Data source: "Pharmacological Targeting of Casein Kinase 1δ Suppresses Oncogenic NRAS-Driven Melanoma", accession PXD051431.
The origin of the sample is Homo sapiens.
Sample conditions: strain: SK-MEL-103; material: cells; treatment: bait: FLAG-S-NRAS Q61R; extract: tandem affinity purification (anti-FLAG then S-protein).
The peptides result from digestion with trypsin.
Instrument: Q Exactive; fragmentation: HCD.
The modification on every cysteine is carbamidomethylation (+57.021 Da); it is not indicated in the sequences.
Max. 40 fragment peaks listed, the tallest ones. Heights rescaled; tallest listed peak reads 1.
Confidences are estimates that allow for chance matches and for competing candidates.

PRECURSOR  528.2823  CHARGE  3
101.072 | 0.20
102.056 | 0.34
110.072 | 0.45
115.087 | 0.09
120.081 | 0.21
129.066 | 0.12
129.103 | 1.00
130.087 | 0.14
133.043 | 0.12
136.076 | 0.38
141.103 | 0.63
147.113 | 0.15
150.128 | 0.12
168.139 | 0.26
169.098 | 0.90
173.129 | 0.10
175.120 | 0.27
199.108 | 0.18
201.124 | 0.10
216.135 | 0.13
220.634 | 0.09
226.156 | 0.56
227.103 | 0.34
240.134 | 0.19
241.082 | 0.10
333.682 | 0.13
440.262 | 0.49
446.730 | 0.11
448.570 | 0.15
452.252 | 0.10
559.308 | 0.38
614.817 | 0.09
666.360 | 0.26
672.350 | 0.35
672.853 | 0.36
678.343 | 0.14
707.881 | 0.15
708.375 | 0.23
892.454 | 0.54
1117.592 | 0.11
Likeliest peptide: APAPEPKPEPEPPAR, almost certain
Elemental formula: C71H111N19O22; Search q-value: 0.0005; Source protein: EF-hand domain-containing protein D1 (EFHD1, Q9BUP0); Location: 31-45; Species: Homo sapiens; Measured neutral mass: 1581.825 Da
Fragment matches:
- 102.06: imm(E)
- 141.10: a(2)
- 169.10: b(2)
- 175.12: y(1)
- 199.11: int. PE-CO
- 220.63: y(4)++
- 226.16: int. PK
- 227.10: int. PE
- 240.13: b(3)
- 333.68: y(6)++
- 440.26: y(4)
- 446.73: y(8)++
- 448.57: y(12)+++
- 452.25: int. PEPK
- 559.31: y(10)++
- 614.82: y(11)-H2O++
- 666.36: y(6)
- 672.35: y(12)++
- 672.85: y(12)++ isotope
- 678.34: int. PEPKPE
- 707.88: y(13)++
- 892.45: y(8)
- 1117.59: y(10)